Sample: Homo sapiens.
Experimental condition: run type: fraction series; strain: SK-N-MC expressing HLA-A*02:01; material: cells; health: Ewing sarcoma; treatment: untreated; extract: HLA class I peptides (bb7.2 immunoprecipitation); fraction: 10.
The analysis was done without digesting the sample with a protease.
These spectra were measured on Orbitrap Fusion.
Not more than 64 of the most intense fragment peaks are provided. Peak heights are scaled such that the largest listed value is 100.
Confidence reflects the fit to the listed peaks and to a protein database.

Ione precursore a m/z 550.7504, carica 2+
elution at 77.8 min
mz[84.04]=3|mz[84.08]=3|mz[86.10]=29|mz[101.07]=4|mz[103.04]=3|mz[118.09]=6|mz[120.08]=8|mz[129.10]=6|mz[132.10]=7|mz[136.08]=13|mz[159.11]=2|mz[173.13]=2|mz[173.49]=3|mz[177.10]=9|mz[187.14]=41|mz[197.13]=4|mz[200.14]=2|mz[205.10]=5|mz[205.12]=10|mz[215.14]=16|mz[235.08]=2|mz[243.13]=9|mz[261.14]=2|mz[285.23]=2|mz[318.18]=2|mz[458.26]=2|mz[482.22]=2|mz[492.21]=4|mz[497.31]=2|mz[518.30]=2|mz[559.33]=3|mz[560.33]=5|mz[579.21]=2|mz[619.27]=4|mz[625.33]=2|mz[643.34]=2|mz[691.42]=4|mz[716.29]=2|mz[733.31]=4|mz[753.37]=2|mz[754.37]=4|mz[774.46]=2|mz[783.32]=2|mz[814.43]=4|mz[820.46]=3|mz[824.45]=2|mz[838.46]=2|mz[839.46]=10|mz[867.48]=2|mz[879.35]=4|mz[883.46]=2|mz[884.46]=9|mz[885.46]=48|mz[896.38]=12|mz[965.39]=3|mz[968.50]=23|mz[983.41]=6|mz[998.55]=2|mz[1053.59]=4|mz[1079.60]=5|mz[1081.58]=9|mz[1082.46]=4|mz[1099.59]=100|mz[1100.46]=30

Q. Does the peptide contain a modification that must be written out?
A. No modification to report.

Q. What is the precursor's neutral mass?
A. The neutral mass is 1099.486 Da, from (m/z − 1.00728) × 2.

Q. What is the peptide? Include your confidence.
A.
  GFIDDANYSV: 99%

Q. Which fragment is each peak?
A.
86.10 → immonium L/I
118.09 → y1
120.08 → immonium F
136.08 → immonium Y
177.10 → a2
205.10 → b2
205.12 → y2
318.18 → b3
482.22 → y4
619.27 → b6
716.29 → b7-NH3
733.31 → b7
783.32 → y7
879.35 → b8-NH3
896.38 → b8
983.41 → b9

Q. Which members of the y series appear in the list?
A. y1, y2, y4 and y7.

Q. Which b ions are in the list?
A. b2, b3, b6, b7, b8 and b9.